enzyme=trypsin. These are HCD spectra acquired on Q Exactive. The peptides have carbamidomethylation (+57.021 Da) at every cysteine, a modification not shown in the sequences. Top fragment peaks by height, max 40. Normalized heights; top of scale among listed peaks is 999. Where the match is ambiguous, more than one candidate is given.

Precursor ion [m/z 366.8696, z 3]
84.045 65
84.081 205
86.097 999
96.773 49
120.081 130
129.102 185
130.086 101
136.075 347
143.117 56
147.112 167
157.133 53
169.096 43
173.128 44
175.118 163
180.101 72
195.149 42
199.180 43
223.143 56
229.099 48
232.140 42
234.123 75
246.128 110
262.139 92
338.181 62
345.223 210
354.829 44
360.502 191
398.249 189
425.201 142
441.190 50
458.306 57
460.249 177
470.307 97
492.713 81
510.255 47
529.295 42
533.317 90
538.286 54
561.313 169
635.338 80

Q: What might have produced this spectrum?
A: RALGYIYDK
Reliability: 0.99

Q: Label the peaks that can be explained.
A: Imm-K-NH3 at 84.081, Imm-L/I at 86.097, y1-H2O at 129.102, y1-NH3 at 130.086, Imm-Y at 136.075, y1 at 147.112, y2 at 262.139, b4 at 398.249, y3 at 425.201, a5 at 533.317, y4 at 538.286, b5 at 561.313

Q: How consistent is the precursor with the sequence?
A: The deviation from the calculated m/z of 366.8696 is 0.0 ppm.

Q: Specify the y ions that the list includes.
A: y1, y2, y3 and y4.